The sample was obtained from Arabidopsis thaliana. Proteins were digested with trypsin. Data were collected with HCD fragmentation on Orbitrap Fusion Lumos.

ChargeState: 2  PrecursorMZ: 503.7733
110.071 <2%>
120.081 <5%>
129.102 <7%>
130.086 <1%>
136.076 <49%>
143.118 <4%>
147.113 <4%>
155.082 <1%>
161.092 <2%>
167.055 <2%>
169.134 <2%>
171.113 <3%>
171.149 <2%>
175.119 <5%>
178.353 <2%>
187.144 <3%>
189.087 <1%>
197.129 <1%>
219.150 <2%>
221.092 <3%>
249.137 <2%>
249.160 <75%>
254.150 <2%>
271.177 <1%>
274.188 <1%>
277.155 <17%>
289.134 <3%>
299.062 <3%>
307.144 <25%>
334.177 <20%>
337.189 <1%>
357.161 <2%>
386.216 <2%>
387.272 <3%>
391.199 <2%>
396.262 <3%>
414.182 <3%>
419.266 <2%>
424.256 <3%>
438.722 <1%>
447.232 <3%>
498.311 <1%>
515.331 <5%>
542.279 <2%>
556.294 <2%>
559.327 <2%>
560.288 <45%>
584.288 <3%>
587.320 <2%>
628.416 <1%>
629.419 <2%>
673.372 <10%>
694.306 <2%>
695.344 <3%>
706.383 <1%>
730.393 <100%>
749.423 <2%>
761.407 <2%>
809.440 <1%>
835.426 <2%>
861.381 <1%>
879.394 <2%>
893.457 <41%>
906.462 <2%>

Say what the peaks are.
| m/z | ion |
|---|---|
| 129.10 | y1-H2O |
| 130.09 | y1-NH3 |
| 136.08 | imm. Y |
| 143.12 | GL-CO internal |
| 147.11 | y1 |
| 155.08 | GP internal |
| 169.13 | PV-CO internal |
| 171.11 | GL internal |
| 197.13 | PV internal |
| 221.09 | YG internal |
| 249.16 | a2 |
| 254.15 | GPV internal |
| 277.16 | b2 |
| 289.13 | y2-H2O |
| 307.14 | y2 |
| 334.18 | b3 |
| 337.19 | y6 2+ |
| 357.16 | PVC[+57.0215] internal |
| 391.20 | YGLG internal |
| 414.18 | GPVC[+57.0215] internal |
| 438.72 | y8-NH3 2+ |
| 447.23 | y8 2+ |
| 560.29 | y5 |
| 673.37 | y6 |
| 730.39 | y7 |
| 893.46 | y8 |

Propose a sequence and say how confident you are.
* IYGLGPVC[+57.0215]K: firm
Likely interfering peptide: TSFKDDPSLQIVR, charge 3, m/z 502.60; its peaks: y1 175.12, b2 189.09, y2 274.19, y3 387.27, y4 515.33, y5 628.42, b6 694.31